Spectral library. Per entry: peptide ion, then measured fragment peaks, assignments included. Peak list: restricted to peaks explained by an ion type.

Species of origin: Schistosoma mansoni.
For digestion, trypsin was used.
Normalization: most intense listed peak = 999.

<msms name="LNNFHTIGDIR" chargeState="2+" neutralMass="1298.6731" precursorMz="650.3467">
<productMz>110.072 120.081 175.119 228.134 271.175 288.203 342.176 460.250 674.380 709.338 811.446 958.501</productMz>
<height>644 502 571 262 64 999 80 43 241 57 115 38</height>
<ion>"H immonium" "F immonium" "y1" "b2" "y2-17" "y2" "b3" "y4" "y6" "b6-18" "y7" "y8"</ion>
</msms>
Probability: 99%

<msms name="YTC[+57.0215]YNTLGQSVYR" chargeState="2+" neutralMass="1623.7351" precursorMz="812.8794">
<productMz>133.043 136.076 175.119 237.122 247.107 265.118 338.183 407.138 709.364 822.450 923.498 1020.510 1037.541 1200.605 1360.629</productMz>
<height>333 999 765 213 141 126 175 318 886 390 387 166 862 301 355</height>
<ion>"C(cam) immonium" "Y immonium" "y1" "a2" "b2-18" "b2" "y2" "b3-18" "y6" "y7" "y8" "y9-17" "y9" "y10" "y11"</ion>
</msms>
Probability: 90%